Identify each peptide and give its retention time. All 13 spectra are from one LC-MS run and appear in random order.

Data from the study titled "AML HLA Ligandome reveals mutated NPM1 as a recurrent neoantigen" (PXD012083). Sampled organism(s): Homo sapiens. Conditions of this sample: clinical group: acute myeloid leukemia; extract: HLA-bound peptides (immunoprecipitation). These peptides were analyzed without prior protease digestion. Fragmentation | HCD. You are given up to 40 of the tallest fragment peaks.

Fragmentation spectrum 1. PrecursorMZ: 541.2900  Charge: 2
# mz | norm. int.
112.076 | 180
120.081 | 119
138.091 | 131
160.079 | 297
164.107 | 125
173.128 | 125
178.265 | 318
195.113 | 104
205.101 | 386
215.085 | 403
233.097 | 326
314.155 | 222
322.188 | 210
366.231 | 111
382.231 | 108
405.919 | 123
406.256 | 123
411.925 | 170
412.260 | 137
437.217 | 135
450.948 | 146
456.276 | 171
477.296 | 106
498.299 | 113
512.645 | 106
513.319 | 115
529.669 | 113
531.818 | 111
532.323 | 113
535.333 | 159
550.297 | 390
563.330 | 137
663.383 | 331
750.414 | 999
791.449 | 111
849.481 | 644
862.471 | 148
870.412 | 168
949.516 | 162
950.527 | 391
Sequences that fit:
- MTVSIIDRF, 99%
Peaks accounted for: 120.081 [imm(F)], 205.101 [a2], 215.085 [b2-H2O], 233.097 [b2], 314.155 [b3-H2O], 322.188 [y2], 437.217 [y3], 550.297 [y4], 663.383 [y5], 750.414 [y6], 849.481 [y7], 950.527 [y8]
Elution time: 85.2 minutes

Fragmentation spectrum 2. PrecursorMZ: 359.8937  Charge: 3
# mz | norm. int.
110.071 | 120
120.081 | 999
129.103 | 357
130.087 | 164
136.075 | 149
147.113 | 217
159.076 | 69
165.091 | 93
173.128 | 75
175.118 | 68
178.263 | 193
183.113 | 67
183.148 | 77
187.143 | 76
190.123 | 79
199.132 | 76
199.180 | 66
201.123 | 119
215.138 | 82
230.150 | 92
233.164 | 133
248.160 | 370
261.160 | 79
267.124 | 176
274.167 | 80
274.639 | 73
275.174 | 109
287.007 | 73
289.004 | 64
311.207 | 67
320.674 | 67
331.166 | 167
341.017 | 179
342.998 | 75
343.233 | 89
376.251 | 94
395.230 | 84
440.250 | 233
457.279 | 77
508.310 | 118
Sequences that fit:
- KTLNIFLTK, 99%
Peaks accounted for: 120.081 [imm(F)], 129.103 [y1-H2O], 130.087 [y1-NH3], 147.113 [y1], 187.143 [internal TL-CO], 215.138 [internal TL], 230.150 [b2], 233.164 [internal IF-CO], 248.160 [y2], 261.160 [internal IF], 311.207 [y5(2+)], 343.233 [b3], 440.250 [b4-NH3], 457.279 [b4], 508.310 [y4]
Elution time: 64.3 minutes

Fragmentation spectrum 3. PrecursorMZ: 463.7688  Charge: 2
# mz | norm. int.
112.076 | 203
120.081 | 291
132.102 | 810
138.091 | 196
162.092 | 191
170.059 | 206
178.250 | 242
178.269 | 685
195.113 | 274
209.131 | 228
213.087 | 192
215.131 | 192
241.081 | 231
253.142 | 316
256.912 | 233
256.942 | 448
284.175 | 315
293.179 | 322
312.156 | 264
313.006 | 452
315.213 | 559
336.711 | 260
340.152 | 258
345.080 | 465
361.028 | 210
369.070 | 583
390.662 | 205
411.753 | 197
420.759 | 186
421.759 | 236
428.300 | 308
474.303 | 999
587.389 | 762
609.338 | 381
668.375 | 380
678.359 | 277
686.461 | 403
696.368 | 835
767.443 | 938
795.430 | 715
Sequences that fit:
- (pyro)-QEVIRSVL, 99%
Peaks accounted for: 132.102 [y1], 213.087 [a2], 241.081 [b2], 312.156 [a3], 340.152 [b3], 474.303 [y4], 587.389 [y5], 609.338 [b5], 668.375 [a6], 678.359 [b6-H2O], 686.461 [y6], 696.368 [b6], 767.443 [a7], 795.430 [b7]
Elution time: 82.1 minutes

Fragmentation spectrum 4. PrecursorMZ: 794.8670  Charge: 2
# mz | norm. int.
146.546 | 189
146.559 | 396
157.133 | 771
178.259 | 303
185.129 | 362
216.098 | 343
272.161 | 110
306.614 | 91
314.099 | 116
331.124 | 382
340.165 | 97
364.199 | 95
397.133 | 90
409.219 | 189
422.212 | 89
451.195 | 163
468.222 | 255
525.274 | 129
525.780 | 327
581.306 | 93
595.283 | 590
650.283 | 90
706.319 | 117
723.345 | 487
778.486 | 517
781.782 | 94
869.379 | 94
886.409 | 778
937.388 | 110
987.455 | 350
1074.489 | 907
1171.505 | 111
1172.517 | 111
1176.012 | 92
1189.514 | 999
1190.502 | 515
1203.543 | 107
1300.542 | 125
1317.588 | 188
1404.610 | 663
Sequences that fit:
- ALSQDSTYQGERAY, 99%
Peaks accounted for: 157.133 [a2], 185.129 [b2], 216.098 [internal SQ], 272.161 [b3], 331.124 [internal SQD], 409.219 [y3], 595.283 [y5], 650.283 [y11-H2O(2+)], 706.319 [y6-NH3], 723.345 [y6], 869.379 [y7-NH3], 886.409 [y7], 987.455 [y8], 1074.489 [y9], 1171.505 [y10-H2O], 1172.517 [y10-H2O M+1], 1189.514 [y10], 1300.542 [y11-NH3], 1317.588 [y11], 1404.610 [y12]
Elution time: 46.7 minutes

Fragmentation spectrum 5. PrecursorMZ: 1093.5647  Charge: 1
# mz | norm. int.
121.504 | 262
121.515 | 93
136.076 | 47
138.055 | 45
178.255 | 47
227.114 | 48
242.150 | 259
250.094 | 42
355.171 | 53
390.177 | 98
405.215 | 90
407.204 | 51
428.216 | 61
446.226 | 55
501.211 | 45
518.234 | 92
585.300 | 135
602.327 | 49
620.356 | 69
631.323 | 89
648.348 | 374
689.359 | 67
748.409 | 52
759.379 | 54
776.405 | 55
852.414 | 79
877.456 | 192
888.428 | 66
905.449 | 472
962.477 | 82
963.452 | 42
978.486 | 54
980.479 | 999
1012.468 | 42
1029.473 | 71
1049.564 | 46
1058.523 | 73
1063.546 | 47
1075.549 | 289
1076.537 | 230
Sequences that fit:
- LQYSRQEGL, 99%
Peaks accounted for: 136.076 [imm(Y)], 242.150 [b2], 405.215 [b3], 407.204 [internal YSR], 428.216 [y4-H2O], 446.226 [y4], 585.300 [y5-NH3], 602.327 [y5], 620.356 [a5], 631.323 [b5-NH3], 648.348 [b5], 689.359 [y6], 748.409 [a6], 759.379 [b6-NH3], 776.405 [b6], 877.456 [a7], 888.428 [b7-NH3], 905.449 [b7], 962.477 [b8], 963.452 [y8-NH3], 980.479 [y8], 1075.549 [p-H2O], 1076.537 [p-NH3]
Elution time: 46.7 minutes

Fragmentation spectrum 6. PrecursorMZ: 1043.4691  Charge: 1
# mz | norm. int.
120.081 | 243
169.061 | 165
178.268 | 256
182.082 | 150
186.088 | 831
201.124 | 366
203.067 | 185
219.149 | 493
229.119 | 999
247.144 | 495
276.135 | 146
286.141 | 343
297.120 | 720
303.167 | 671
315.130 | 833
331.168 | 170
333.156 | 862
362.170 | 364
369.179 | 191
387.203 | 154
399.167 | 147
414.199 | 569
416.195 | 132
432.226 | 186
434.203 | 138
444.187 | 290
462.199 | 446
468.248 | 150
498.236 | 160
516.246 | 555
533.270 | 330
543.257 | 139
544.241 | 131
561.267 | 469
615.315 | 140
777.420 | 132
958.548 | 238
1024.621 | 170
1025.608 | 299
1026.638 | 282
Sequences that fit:
- VEGQFVDSY, 99%
Peaks accounted for: 120.081 [imm(F)], 182.082 [y1], 201.124 [a2], 229.119 [b2], 286.141 [b3], 297.120 [internal EGQ-H2O], 315.130 [internal EGQ], 333.156 [internal GQF], 362.170 [internal FVD], 414.199 [b4], 432.226 [internal GQFV], 462.199 [internal EGQF], 533.270 [a5], 543.257 [b5-H2O], 544.241 [b5-NH3], 561.267 [b5]
Elution time: 64.1 minutes

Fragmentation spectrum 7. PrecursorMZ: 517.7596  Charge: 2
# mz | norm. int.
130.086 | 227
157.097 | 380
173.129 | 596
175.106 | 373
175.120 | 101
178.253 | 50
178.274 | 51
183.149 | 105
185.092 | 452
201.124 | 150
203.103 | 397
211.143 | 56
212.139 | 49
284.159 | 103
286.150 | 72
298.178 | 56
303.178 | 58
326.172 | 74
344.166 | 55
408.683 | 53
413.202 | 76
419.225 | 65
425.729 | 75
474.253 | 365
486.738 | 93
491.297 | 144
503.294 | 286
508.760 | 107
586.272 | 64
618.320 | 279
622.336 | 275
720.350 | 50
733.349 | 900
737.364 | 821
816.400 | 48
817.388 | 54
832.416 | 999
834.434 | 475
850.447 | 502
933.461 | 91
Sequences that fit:
- TTVDDSIQR, 99%
Peaks accounted for: 173.129 [internal TV-CO], 175.106 [a2], 175.120 [y1], 185.092 [b2-H2O], 201.124 [internal TV], 203.103 [b2], 284.159 [b3-H2O], 286.150 [y2-NH3], 303.178 [y2], 503.294 [y4], 618.320 [y5], 733.349 [y6], 832.416 [y7], 933.461 [y8]
Elution time: 31.6 minutes

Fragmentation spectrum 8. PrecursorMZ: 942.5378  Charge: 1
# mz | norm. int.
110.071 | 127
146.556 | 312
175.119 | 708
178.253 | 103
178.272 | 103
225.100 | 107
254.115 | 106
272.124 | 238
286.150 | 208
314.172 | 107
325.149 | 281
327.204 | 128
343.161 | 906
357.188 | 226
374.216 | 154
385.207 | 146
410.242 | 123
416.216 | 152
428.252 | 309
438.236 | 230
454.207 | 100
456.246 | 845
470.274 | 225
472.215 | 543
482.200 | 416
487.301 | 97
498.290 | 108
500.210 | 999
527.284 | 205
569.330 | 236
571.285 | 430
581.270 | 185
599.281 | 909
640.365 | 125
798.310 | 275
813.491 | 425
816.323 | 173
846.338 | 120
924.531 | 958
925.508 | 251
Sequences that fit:
- EAAAIIAQR, 99%
Peaks accounted for: 175.119 [y1], 272.124 [b3], 325.149 [b4-H2O], 327.204 [internal AAAI], 343.161 [b4], 374.216 [y3], 428.252 [a5], 438.236 [b5-H2O], 456.246 [b5], 470.274 [y4-NH3], 487.301 [y4], 569.330 [b6], 640.365 [b7], 813.491 [y8], 924.531 [p-H2O], 925.508 [p-NH3]
Elution time: 38.6 minutes

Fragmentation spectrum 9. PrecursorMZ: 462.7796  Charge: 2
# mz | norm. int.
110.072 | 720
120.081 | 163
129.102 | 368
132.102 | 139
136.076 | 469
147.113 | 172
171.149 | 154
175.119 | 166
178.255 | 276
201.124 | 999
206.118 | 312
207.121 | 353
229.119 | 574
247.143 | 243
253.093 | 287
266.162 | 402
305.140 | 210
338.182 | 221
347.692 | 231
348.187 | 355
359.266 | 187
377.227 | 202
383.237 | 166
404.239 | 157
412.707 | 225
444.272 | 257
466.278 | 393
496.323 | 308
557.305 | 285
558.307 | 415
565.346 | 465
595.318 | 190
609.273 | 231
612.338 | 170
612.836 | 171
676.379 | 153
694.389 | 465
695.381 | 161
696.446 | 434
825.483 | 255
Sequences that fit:
- VESLHKVL, 99%
Peaks accounted for: 110.072 [imm(H)], 132.102 [y1], 201.124 [a2], 229.119 [b2], 338.182 [internal SLH], 359.266 [y3], 404.239 [y7-H2O(2+)], 466.278 [internal SLHK], 496.323 [y4], 676.379 [b6-H2O], 694.389 [b6], 696.446 [y6], 825.483 [y7]
Elution time: 41.1 minutes

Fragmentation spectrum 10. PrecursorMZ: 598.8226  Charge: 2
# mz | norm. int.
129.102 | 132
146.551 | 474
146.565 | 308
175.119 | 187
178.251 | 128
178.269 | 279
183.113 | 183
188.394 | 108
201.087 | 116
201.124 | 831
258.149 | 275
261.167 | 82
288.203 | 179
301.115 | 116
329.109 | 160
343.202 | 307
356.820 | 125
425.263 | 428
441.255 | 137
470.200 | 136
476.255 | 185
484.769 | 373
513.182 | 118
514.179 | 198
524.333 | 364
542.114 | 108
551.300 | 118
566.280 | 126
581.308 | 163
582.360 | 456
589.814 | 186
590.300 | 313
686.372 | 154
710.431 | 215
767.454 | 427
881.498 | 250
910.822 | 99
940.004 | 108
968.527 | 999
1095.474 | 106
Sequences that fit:
- EVSNGSVVHRL, 99%
Peaks accounted for: 201.124 [a2], 288.203 [y2], 425.263 [y3], 441.255 [y8(2+)], 476.255 [y9-NH3(2+)], 484.769 [y9(2+)], 524.333 [y4], 589.814 [p-H2O(2+)], 710.431 [y6], 767.454 [y7], 881.498 [y8], 968.527 [y9]
Elution time: 38.0 minutes

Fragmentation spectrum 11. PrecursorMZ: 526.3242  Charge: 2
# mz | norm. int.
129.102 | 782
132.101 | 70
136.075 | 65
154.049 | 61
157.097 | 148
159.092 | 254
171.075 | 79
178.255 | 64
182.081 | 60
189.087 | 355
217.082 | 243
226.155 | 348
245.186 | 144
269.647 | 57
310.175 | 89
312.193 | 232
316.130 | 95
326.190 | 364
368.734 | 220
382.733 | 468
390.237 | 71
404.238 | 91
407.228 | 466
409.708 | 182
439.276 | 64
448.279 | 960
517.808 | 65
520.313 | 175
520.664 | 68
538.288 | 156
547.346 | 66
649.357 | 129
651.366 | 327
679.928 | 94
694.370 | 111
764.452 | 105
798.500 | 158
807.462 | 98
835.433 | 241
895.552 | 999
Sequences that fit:
- GVPFRHLLL, 99%
Peaks accounted for: 129.102 [a2], 132.101 [y1], 157.097 [b2], 226.155 [a3], 245.186 [y2], 404.238 [b7(2+)], 448.279 [y7(2+)], 517.808 [p-NH3(2+)], 538.288 [internal PFRH], 764.452 [internal PFRHLL], 798.500 [y6], 807.462 [b7], 895.552 [y7]
Further peaks fit a co-eluting peptide: SEWELPKY/2 at m/z 526.26, with 182.081 [y1], 217.082 [b2], 310.175 [y2], 407.228 [y3], 520.313 [y4], 649.357 [y5], 835.433 [y6]
Elution time: 76.6 minutes

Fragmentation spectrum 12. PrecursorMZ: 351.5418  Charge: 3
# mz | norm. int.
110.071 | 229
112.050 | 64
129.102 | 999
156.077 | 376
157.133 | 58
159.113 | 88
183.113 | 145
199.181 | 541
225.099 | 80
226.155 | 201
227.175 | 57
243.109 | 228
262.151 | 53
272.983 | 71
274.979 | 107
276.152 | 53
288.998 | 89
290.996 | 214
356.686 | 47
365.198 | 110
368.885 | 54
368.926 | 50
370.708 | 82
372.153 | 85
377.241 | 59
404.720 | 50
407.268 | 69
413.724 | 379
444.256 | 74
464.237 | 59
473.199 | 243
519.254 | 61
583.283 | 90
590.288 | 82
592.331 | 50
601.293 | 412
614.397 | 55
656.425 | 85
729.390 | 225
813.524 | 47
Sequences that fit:
- LLPKKTESH, 99%
Peaks accounted for: 110.071 [imm(H)], 156.077 [y1], 199.181 [a2], 225.099 [y2-H2O], 226.155 [internal PK], 227.175 [b2], 243.109 [y2], 276.152 [y7(3+)], 356.686 [y6-NH3(2+)], 365.198 [y6(2+)], 372.153 [y3], 404.720 [y7-H2O(2+)], 413.724 [y7(2+)], 473.199 [y4], 583.283 [y5-H2O], 601.293 [y5], 729.390 [y6]
Elution time: 8.7 minutes

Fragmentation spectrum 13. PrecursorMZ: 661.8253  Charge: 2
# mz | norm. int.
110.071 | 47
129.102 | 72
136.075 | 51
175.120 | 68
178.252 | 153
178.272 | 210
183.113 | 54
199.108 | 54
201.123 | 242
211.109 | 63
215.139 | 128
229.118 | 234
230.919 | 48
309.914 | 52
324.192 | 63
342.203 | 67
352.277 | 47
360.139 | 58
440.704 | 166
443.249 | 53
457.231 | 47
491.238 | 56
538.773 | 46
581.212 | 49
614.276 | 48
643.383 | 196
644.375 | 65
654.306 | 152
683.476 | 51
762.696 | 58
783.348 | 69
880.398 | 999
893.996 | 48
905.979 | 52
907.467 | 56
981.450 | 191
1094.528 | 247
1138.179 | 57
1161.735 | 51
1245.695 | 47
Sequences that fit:
- EVLTPEYMGQR, 99%
Peaks accounted for: 136.075 [imm(Y)], 175.120 [y1], 199.108 [internal TP], 201.123 [a2], 211.109 [b2-H2O], 215.139 [internal LT], 229.118 [b2], 324.192 [b3-H2O], 342.203 [b3], 440.704 [y7(2+)], 443.249 [b4], 491.238 [y4], 538.773 [y9-H2O(2+)], 654.306 [y5], 783.348 [y6], 880.398 [y7], 981.450 [y8], 1094.528 [y9]
Elution time: 58.8 minutes